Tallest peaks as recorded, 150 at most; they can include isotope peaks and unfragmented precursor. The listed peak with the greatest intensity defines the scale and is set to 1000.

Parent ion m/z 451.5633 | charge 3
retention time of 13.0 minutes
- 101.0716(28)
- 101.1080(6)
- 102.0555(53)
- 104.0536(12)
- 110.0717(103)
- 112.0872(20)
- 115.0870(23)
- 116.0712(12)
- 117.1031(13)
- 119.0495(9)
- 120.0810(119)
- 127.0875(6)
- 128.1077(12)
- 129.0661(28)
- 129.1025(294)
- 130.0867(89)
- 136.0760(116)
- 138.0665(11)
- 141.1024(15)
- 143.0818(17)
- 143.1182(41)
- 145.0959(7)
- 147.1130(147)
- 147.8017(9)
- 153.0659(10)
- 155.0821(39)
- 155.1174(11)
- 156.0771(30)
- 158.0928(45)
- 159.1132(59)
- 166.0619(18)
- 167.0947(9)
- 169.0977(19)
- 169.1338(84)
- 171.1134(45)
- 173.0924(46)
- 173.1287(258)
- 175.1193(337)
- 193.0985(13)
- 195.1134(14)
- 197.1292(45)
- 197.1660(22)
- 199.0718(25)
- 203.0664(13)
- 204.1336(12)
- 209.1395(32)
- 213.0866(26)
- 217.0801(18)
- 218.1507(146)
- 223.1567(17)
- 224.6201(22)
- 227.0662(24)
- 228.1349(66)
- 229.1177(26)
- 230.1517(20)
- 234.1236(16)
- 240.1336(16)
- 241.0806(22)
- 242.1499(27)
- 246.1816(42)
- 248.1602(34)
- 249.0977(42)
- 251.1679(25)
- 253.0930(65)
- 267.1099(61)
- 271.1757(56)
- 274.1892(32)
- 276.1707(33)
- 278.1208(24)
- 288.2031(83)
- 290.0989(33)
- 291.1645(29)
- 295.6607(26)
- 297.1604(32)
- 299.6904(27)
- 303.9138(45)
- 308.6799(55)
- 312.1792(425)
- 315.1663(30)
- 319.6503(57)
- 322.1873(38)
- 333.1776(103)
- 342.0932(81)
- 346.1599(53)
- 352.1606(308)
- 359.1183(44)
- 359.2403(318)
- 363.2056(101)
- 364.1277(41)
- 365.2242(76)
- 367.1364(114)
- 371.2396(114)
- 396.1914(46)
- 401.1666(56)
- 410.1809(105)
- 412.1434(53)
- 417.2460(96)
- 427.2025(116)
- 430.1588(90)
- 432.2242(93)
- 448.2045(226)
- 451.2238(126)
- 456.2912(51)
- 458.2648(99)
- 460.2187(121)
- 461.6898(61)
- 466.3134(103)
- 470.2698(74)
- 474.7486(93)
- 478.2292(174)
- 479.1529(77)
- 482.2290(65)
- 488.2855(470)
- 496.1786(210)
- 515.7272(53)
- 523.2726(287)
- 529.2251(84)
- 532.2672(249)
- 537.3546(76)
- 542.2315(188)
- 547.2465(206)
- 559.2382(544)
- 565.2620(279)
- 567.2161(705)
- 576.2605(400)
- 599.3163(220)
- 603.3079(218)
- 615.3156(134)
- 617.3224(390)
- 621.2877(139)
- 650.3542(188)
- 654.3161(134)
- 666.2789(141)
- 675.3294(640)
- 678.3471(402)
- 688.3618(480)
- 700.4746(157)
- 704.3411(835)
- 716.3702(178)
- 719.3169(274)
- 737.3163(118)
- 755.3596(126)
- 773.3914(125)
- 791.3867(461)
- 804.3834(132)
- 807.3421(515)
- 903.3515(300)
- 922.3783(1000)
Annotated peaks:
675.3294	y6
559.2382	y5-17
678.3471	b6
576.2605	y5
129.1025	y1-18
565.2620	b5
448.2045	y4
547.2465	b5-18
650.3542	a6
478.2292	b4
147.1130	y1
218.1507	y2
460.2187	b4-18
120.0810	immonium F
333.1776	y3
363.2056	b3
430.1588	internal QDDA
130.0867	y1-17
359.1183	internal QDD
276.1707	b2
290.0989	internal SDS
315.1663	y3-18
101.0716	immonium Q
167.0947	y3^2+
101.1080	a1
Proposed sequence: KFSDSIVQDDAK
Probability correct: 98%
Mods: none
Elemental formula: C58H93N15O22
Calculated monoisotopic mass: 1351.6620 Da
Share of listed intensity explained: 24%
Bonds covered: 10 of 11
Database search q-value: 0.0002
Protein: Heat shock protein 70 (PPAR00522_LOCUS358, A0A7S0UIQ1)
Position in protein: 78-89
Observed mass: 1351.668 Da
Order not fixed by the main ion series: K1-F2

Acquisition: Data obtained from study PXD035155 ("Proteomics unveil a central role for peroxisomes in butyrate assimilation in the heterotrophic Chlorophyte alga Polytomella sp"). The biological material was derived from Polytomella sp. SAG 198.80. Experimental condition: strain: SAG 198.80; material: cells; medium: HAP medium with acetate (1 gC/L); time: exponential growth phase. Peptides were generated by digestion with trypsin. Data acquired on Q Exactive HF.